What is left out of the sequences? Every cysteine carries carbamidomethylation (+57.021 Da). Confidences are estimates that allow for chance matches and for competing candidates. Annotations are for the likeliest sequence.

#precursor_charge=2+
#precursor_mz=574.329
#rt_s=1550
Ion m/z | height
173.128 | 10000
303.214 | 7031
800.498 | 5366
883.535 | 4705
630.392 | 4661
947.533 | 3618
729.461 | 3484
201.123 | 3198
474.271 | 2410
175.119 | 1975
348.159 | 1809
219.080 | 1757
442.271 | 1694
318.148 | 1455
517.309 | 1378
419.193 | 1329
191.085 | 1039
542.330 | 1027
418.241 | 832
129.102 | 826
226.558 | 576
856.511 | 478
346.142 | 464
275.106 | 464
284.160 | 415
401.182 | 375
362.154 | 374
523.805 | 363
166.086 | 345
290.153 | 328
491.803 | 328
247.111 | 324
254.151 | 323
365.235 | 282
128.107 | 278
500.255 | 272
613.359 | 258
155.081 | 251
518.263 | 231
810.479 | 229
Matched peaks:
- 173.13: a2
- 175.12: y1
- 191.09: int. M[Oxidation]A-CO
- 201.12: b2
- 219.08: int. M[Oxidation]A
- 247.11: int. VM[Oxidation]
- 284.16: b3-CH4SO
- 303.21: y2
- 318.15: int. VM[Oxidation]A
- 348.16: b3
- 365.24: y6 2+
- 401.18: b4-H2O
- 418.24: y3
- 419.19: b4
- 442.27: y8-CH4SO 2+
- 474.27: y8 2+
- 491.80: y9-CH4SO 2+
- 500.26: b5-H2O
- 517.31: y4
- 518.26: b5
- 523.81: y9 2+
- 542.33: p-CH4SO 2+
- 630.39: y5
- 729.46: y6
- 800.50: y7
- 883.54: y8-CH4SO
- 947.53: y8
Interpretation: TVM[Oxidation]AVLVDKR (confident)
Modified residues: oxidation on M3; Chemical formula: C49H90N14O15S; Bonds covered: 9 of 9; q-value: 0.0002; Organism: Fervidobacterium pennivorans; Precursor neutral mass: 1146.643 Da; Order taken from the database: none

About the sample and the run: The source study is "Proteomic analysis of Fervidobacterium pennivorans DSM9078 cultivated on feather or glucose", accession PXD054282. The sample was sourced from Fervidobacterium pennivorans DSM 9078. Recorded for this sample: strain: DSM 9078; genome: CP003260. Enzyme used for proteolysis: trypsin. Recorded on Orbitrap Exploris 480.